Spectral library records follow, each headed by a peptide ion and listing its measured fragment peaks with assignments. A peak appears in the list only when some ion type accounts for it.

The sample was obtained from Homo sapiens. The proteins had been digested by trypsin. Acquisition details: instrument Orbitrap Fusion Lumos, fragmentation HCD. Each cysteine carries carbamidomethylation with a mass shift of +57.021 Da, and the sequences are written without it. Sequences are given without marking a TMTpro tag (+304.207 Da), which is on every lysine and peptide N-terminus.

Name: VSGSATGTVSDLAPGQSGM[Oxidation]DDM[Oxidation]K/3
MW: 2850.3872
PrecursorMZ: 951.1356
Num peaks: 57
173.128 5 internal TV-28
201.123 7 internal TV
283.140 35 internal PGQ
284.124 8 internal VSD-18
302.135 6 internal VSD
305.214 8 tag ion
370.172 13 internal PGQS
376.288 11 a1
404.283 44 b1
451.320 31 y1
491.316 15 b2
534.358 23 y2-64
548.337 11 b3
598.356 32 y2
617.358 7 b4-18
635.369 31 b4
649.385 17 y3-64
669.320 94 y10-64(2+)
678.411 6 a5
688.395 11 b5-18
692.314 7 y10-18(2+)
692.813 11 y10-17(2+)
701.319 98 y10(2+)
704.839 9 y11-64(2+)
705.340 11 y11-64(2+) M+1
706.406 85 b5
713.383 23 y3
736.838 11 y11(2+)
737.339 13 y11(2+) M+1
764.412 14 y4-64
789.444 6 b6-18
807.454 62 b6
828.410 18 y4
864.475 38 b7
911.447 7 y5-64
937.527 7 a8
947.512 75 b8-18
965.523 64 b8
968.468 22 y6-64
1032.466 16 y6
1046.580 17 b9-18
1055.500 25 y7-64
1064.591 29 b9
1119.499 21 y7
1151.622 12 b10
1240.581 10 y9-64
1248.640 8 b11-18
1266.651 85 b11
1304.580 9 y9
1337.634 100 y10-64
1351.741 6 a12
1379.735 41 b12
1383.621 5 y10-18
1401.632 57 y10
1408.671 10 y11-64
1432.762 6 b13-18
1450.772 45 b13
Probability correct: 0.99

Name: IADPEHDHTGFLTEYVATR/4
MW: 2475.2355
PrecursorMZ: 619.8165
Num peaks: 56
110.072 6 immonium H
120.081 17 immonium F
136.076 24 immonium Y
158.093 3 y1-17
175.119 15 y1
199.108 2 internal PE-28
203.103 7 internal TE-28
227.103 2 internal PE
231.098 7 internal TE
235.144 8 internal YV-28
253.093 4 internal HD
259.140 7 y2-17
263.139 2 internal YV
276.167 8 y2
305.215 2 tag ion
330.178 7 y3-17
347.204 41 y3
390.304 3 a1
394.161 4 internal TEY
418.299 12 b1
429.246 2 y4-17
440.889 2 b9(3+)
443.204 2 internal HTGF
446.273 45 y4
459.896 8 b10(3+)
479.189 3 internal DPEH
484.263 2 b6(2+)
489.337 9 b2
508.919 5 b11(3+)
541.776 10 b7(2+)
592.309 2 y5-17
604.364 100 b3
609.336 69 y5
610.305 12 b8(2+)
616.248 4 internal PEHDH
651.825 5 b9-18(2+)
660.830 7 b9(2+)
680.336 10 b10-18(2+)
689.341 28 b10(2+)
720.368 7 y6-18
738.379 41 y6
753.870 5 b11-18(2+)
762.875 33 b11(2+)
819.416 9 b12(2+)
821.416 3 y7-18
830.459 9 b5
839.426 47 y7
860.935 10 b13-18(2+)
925.456 3 b14-18(2+)
925.958 5 b14-18(2+) M+1
934.462 5 b14(2+)
952.510 7 y8
967.518 4 b6
1082.545 9 b7
1099.578 2 y9
1156.599 2 y10
Probability correct: 0.99

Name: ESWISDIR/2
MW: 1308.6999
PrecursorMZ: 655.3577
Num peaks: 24
158.092 2 y1-17
175.119 15 y1
271.177 6 y2-17
274.119 1 internal SW
288.203 100 y2
305.215 3 tag ion
386.204 1 y3-17
403.230 1 y3
406.263 1 a1
434.258 7 b1
473.236 1 y4-17
490.262 1 y4
521.290 5 b2
646.352 2 p-18(2+)
679.375 3 a3
689.359 2 b3-18
707.370 10 b3
789.426 1 y6
792.459 1 a4
820.454 5 b4
876.457 7 y7
907.485 2 b5
1004.500 2 b6-18
1022.512 33 b6
Probability correct: 0.99

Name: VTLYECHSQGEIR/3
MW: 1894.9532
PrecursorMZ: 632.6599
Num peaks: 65
110.072 53 immonium H
136.076 59 immonium Y
158.093 5 y1-17
175.119 30 y1
216.098 3 internal SQ
225.098 4 internal HS
270.102 3 internal CH-28
271.177 6 y2-17
288.203 57 y2
293.114 8 internal YE
298.097 10 internal CH
305.215 8 tag ion
376.289 7 a1
385.130 2 internal CHS
402.162 3 internal SQGE
404.284 30 b1
404.707 6 y7-18(2+)
413.712 19 y7(2+)
417.245 3 y3
457.241 3 y4-17
474.268 16 y4
484.723 4 y8-18(2+)
485.218 4 y8-17(2+)
487.321 10 b2-18
493.728 10 y8(2+)
505.332 47 b2
549.244 3 y9-18(2+)
584.316 4 y5-18
585.300 5 y5-17
590.420 9 a3
600.405 11 b3-18
602.326 24 y5
604.310 5 b7(2+)
618.416 79 b3
626.990 9 p-17(3+)
638.820 2 b8-18(2+)
639.782 5 y10(2+)
647.827 5 b8(2+)
671.347 5 y6-18
672.335 3 y6-17
689.358 100 y6
711.857 3 b9(2+)
712.357 3 b9(2+) M+1
746.848 3 y12(2+)
747.348 6 y12(2+) M+1
753.484 5 a4
781.479 33 b4
804.887 3 b11(2+)
808.409 4 y7-18
809.397 3 y7-17
826.417 41 y7
882.527 5 a5
910.522 37 b5
969.422 5 y8-17
986.447 31 y8
1042.557 8 a6
1070.552 18 b6
1097.479 7 y9-18
1115.490 23 y9
1278.554 20 y10
1391.635 6 y11
1392.640 6 y11 M+1
1475.673 3 y12-17
1492.684 12 y12
1493.688 14 y12 M+1
Probability correct: 0.99

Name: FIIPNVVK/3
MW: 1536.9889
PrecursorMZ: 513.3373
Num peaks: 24
120.081 8 immonium F
184.108 9 internal PN-28
186.124 4 internal NV-28
212.103 57 internal PN
214.119 1 internal NV
275.698 1 y2(2+)
305.214 7 tag ion
311.171 18 internal PNV
410.240 1 internal PNVV
424.289 6 a1
430.780 4 y5(2+)
451.320 84 y1
452.283 56 b1
537.373 11 a2
550.389 72 y2
565.367 100 b2
649.457 17 y3
678.451 93 b3
746.474 2 y4-17
763.500 10 y4
843.526 2 y5-17
860.553 9 y5
889.547 22 b5
988.617 1 b6
Probability correct: 0.99